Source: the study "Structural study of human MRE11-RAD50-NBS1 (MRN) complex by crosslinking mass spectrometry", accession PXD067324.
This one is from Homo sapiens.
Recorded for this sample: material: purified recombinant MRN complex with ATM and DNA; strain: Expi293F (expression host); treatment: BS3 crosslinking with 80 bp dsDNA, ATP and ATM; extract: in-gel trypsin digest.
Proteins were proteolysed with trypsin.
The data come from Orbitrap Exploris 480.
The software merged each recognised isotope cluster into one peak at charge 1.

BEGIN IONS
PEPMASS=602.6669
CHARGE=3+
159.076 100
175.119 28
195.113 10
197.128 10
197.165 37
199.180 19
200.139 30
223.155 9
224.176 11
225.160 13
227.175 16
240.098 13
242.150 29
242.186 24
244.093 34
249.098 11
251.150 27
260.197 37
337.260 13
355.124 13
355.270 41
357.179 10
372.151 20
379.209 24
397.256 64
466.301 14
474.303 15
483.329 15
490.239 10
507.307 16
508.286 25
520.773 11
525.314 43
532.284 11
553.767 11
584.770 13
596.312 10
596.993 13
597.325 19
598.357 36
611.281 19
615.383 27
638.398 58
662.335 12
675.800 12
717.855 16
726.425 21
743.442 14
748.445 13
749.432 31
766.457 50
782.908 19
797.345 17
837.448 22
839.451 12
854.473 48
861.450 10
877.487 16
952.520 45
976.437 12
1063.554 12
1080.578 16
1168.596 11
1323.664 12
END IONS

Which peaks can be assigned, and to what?
y2+ +LK at 260.197 | y3+ +H at 397.256 | y4+ +Q at 525.314 | y5+ +I at 638.398 | y6+ +Q at 766.457 | y7+ +E[+57.0215] at 952.520 | y8+ +Q at 1080.578 | y10+ +DQ at 1323.664 | y10++ at 662.335 | y12++ +IQ at 782.908 | y13++ +L at 839.451 | b2+ +KL at 242.186 | b3+ +I at 355.270 | b4+ +Q at 483.329 | b5+ +D at 598.357 | b7+ +QQ at 854.473 | b8++ +E[+57.0215] at 520.773 | b9+ +Q at 1168.596 | y4-H2O+ at 507.307 | y4-NH3+ at 508.286 | y6-NH3+ at 749.432 | y8-NH3+ at 1063.554 | y8-NH3++ at 532.284 | y9-NH3++ at 596.312 | y11-NH3++ at 717.855 | b2-H2O+ at 224.176 | b2-NH3+ at 225.160 | b3-H2O+ at 337.260 | b4-NH3+ at 466.301 | b7-NH3+ at 837.448 | parent-NH3+++ at 596.993 | int LI-CO at 199.180 | int HL-CO at 223.155 | int LI at 227.175 | int IQ at 242.150 | int QD at 244.093 | int HL at 251.150 | int IQD at 357.179 | int QDQ at 372.151 | int IQH at 379.209 | parent-NH3+++ 13C at 597.325

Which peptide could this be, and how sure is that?
1. KLIQDQQE[+57.0215]QIQHLK [fairly high, 90%]